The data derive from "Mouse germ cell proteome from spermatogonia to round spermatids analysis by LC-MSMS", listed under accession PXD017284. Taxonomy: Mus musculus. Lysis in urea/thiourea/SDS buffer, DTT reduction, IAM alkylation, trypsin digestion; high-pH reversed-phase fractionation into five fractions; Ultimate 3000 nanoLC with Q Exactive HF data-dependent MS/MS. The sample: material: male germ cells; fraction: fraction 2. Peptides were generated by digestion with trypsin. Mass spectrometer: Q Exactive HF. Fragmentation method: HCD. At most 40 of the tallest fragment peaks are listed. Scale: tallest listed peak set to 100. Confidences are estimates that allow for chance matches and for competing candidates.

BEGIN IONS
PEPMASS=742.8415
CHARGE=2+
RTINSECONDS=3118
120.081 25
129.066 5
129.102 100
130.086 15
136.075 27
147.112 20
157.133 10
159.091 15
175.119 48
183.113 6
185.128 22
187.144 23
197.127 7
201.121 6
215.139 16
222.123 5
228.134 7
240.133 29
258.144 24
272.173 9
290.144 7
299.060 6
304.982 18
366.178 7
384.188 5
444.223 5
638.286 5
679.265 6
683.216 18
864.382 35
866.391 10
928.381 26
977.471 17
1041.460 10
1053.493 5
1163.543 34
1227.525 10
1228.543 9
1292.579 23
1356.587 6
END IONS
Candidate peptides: {"KEWLTNFM[+15.9949]EDR": "99%"}
Chemical formula: C65H97N17O21S
Monoisotopic mass: 1483.6766 Da
Explained intensity: 44%
Cleavages seen: 6 of 10
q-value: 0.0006
Residues whose order the peaks leave open: T5-E9
Assignments: 120.081: imm(F), 159.091: imm(W), 175.119: y1, 240.133: b2-18, 258.144: b2, 290.144: y2, 444.223: b3, 864.382: y7-64, 928.381: y7, 977.471: y8-64, 1041.460: y8, 1163.543: y9-64, 1292.579: y10-64, 1356.587: y10